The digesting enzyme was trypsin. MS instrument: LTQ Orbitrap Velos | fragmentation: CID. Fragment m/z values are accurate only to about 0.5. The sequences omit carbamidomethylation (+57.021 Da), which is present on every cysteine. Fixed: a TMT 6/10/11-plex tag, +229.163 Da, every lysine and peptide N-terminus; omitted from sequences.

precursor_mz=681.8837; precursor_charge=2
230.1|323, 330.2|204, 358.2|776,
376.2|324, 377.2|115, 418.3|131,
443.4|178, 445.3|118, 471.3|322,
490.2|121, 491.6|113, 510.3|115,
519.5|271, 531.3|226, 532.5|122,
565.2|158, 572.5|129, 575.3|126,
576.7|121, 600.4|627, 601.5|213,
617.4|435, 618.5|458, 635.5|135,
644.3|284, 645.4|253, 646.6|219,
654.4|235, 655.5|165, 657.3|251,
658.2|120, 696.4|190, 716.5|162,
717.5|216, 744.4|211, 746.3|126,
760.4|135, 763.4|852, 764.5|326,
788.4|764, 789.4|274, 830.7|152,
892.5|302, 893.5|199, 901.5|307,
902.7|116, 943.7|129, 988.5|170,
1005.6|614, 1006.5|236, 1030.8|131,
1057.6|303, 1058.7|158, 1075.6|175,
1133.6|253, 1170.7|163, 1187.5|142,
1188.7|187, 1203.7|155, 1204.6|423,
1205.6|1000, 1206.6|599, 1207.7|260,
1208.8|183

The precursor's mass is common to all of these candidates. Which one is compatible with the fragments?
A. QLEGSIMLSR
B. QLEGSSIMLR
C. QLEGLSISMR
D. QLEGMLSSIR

The answer is D, QLEGMLSSIR. Matched ions (b and y): 10 for A, 11 for B, 9 for C and 13 for D.

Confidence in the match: almost certain
Interpreted peaks: 330.2: a1, 358.2: b1, 471.3: b2, 575.3: y5, 600.4: b3, 601.5: b3 iso1, 657.3: b4, 658.2: b4 iso1, 760.4: a5, 763.4: y7, 764.5: y7 iso1, 788.4: b5, 789.4: b5 iso1, 892.5: y8, 893.5: y8 iso1, 901.5: b6, 902.7: b6 iso1, 988.5: b7, 1005.6: y9, 1006.5: y9 iso1, 1075.6: b8, 1170.7: b9-H2O, 1188.7: b9